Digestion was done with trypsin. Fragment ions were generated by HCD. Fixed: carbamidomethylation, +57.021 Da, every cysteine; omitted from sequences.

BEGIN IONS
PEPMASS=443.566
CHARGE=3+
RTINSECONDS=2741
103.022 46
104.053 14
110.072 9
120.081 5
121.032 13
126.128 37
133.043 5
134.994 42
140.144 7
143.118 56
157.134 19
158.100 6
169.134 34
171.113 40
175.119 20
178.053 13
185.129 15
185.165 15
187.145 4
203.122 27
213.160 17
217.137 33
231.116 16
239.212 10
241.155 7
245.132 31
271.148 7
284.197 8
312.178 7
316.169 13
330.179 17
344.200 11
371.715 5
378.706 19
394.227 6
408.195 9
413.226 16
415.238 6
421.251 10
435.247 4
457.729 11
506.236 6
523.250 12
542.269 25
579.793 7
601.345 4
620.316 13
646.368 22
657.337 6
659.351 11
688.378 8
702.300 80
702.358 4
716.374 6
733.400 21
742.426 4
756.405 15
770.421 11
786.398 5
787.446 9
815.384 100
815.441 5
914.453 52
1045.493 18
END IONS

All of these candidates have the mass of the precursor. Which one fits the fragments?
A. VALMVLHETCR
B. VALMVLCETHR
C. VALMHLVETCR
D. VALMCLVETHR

Candidate B: VALMVLCETHR. Count of matched b and y ions: 12 for A, 15 for B, 9 for C and 12 for D.

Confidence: secure, 99%
Peaks accounted for: 104.053 -> Imm-M, 110.072 -> Imm-H, 133.043 -> Imm-C(cam), 143.118 -> a2, 157.134 -> int AL-CO, 171.113 -> b2, 175.119 -> y1, 185.129 -> int AL, 185.165 -> int VL-CO, 203.122 -> int MV-CO, 213.160 -> int VL, 217.137 -> int LM-CO, 231.116 -> int MV, 245.132 -> int LM, 284.197 -> b3, 312.178 -> y2, 316.169 -> int ALM, 344.200 -> int LMV, 408.195 -> y6^2, 413.226 -> y3, 415.238 -> b4, 457.729 -> y7^2, 523.250 -> y8^2, 542.269 -> y4, 579.793 -> y9^2, 702.300 -> y5, 815.384 -> y6, 914.453 -> y7, 1045.493 -> y8